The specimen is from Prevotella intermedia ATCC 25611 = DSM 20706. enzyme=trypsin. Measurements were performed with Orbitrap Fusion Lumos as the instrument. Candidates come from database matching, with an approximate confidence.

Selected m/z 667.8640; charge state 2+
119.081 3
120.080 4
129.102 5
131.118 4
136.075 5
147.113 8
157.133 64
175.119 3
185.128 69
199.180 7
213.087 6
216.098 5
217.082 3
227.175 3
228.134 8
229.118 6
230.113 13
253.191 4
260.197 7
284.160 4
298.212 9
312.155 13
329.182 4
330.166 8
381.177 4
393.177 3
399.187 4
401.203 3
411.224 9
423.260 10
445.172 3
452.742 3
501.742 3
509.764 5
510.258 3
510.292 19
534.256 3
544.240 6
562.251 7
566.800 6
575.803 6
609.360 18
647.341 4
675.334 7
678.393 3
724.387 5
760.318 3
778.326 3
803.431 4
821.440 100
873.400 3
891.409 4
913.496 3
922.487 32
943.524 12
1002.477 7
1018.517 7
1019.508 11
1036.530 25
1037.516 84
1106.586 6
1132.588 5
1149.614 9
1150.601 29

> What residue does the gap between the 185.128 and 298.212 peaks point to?
With a residue mass of 113.084, leucine or isoleucine (L/I) matches the gap of 113.084.

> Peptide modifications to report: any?
Yes. To report: deamidation on N4.

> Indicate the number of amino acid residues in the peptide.
Peptide length = 12 residues.

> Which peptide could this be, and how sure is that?
* ALIN[Deamidated]TPDVSYLK (very high, 99%)

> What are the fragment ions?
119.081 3 ?
120.080 4 ?
129.102 5 y1-H2O
131.118 4 ?
136.075 5 immonium Y
147.113 8 y1
157.133 64 a2
175.119 3 ?
185.128 69 b2
199.180 7 int. LI-CO
213.087 6 int. PD
216.098 5 ?
217.082 3 int. N[Deamidated]T
227.175 3 int. LI
228.134 8 ?
229.118 6 int. IN[Deamidated]
230.113 13 ?
253.191 4 ?
260.197 7 y2
284.160 4 ?
298.212 9 b3
312.155 13 int. PDV
329.182 4 ?
330.166 8 int. IN[Deamidated]T
381.177 4 ?
393.177 3 ?
399.187 4 int. PDVS
401.203 3 ?
411.224 9 y7++
423.260 10 y3
445.172 3 ?
452.742 3 y8-H2O++
501.742 3 ?
509.764 5 ?
510.258 3 y9-H2O++
510.292 19 y4
534.256 3 ?
544.240 6 ?
562.251 7 int. PDVSY
566.800 6 y10-H2O++
575.803 6 y10++
609.360 18 y5
647.341 4 ?
675.334 7 int. PDVSYL
678.393 3 ?
724.387 5 y6
760.318 3 ?
778.326 3 ?
803.431 4 y7-H2O
821.440 100 y7
873.400 3 ?
891.409 4 ?
913.496 3 ?
922.487 32 y8
943.524 12 ?
1002.477 7 ?
1018.517 7 ?
1019.508 11 y9-H2O
1036.530 25 ?
1037.516 84 y9
1106.586 6 ?
1132.588 5 y10-H2O
1149.614 9 ?
1150.601 29 y10

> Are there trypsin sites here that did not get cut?
Missed sites: 0.

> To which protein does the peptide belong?
DUF4270 domain-containing protein (CTM59_10005, A0A2M8TKG4), residues 305 to 316 (not unique: other genes encoding it, 10).

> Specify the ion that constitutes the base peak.
The peak at m/z 821.440 is y7: the last 7 residues (PDVSYLK), charge 1+.